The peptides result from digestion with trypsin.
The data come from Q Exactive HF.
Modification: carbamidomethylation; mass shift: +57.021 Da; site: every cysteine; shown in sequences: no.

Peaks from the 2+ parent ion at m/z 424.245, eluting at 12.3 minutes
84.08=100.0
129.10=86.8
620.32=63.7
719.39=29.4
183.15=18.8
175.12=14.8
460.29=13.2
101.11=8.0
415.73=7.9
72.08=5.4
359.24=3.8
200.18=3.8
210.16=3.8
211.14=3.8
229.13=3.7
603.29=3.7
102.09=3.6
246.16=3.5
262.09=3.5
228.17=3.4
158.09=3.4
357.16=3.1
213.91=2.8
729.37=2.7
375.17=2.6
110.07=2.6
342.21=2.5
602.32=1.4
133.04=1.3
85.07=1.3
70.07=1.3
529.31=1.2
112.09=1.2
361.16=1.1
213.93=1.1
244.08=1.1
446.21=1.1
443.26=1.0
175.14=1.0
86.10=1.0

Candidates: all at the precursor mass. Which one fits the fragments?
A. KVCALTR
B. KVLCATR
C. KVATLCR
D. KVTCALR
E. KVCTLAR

KVCTLAR, choice E. Matches among the b and y ions: 5 for A, 4 for B, 4 for C, 5 for D and 7 for E.

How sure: 99%
Labelled peaks:
72.08	imm(V)
84.08	imm(K-NH3)
86.10	imm(L/I)
101.11	a_1
112.09	imm(R-NH3)
133.04	imm(C(cam))
158.09	y_1-NH3
175.12	y_1
200.18	a_2
210.16	b_2-H2O
211.14	b_2-NH3
228.17	b_2
229.13	y_2-NH3
244.08	int(CT-H2O)
246.16	y_2
262.09	int(CT)
342.21	y_3-NH3
357.16	int(CTL-H2O)
359.24	y_3
375.17	int(CTL)
415.73	p-NH3++
443.26	y_4-NH3
446.21	int(CTLA)
460.29	y_4
603.29	y_5-NH3
620.32	y_5
719.39	y_6